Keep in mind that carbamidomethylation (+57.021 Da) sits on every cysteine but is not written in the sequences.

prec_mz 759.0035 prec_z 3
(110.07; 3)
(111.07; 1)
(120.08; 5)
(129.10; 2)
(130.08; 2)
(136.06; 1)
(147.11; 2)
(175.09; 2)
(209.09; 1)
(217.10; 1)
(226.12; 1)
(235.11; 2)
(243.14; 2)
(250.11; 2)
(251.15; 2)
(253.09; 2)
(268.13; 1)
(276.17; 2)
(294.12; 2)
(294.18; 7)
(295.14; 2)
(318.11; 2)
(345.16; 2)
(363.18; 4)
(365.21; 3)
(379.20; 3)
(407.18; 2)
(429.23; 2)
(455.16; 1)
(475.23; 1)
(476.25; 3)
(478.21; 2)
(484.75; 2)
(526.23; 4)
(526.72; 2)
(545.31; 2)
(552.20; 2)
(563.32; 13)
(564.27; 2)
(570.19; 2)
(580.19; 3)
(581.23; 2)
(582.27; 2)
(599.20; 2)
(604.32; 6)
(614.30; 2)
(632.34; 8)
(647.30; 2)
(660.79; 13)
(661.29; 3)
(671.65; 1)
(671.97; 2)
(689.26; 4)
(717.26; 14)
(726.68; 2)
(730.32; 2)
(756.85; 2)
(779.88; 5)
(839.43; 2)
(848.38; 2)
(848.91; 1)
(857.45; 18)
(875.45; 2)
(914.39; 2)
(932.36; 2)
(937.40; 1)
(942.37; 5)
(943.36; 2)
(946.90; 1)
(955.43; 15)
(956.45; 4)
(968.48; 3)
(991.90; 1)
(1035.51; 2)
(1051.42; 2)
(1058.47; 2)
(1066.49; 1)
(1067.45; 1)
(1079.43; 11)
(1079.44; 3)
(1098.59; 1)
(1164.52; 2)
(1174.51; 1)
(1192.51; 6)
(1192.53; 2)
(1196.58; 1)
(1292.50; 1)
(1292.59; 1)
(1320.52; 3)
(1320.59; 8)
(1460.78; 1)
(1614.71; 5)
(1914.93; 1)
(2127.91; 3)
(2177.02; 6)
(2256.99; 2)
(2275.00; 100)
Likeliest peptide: NTLFDDCAAALQSCFDGELK - 35%
Peak assignments:
* 120.08 = immonium F
* 130.08 = y1-NH3
* 147.11 = y1
* 429.23 = y4-NH3
* 476.25 = b4
* 478.21 = y8++
* 937.40 = y8-H2O
* 955.43 = y8
* 1079.44 = b10
* 1174.51 = b11-H2O
* 1192.53 = b11
* 1196.58 = y10
* 1320.59 = b12
* 2275.00 = precursor

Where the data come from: The protease here was trypsin. Acquisition instrument: TripleTOF 5600.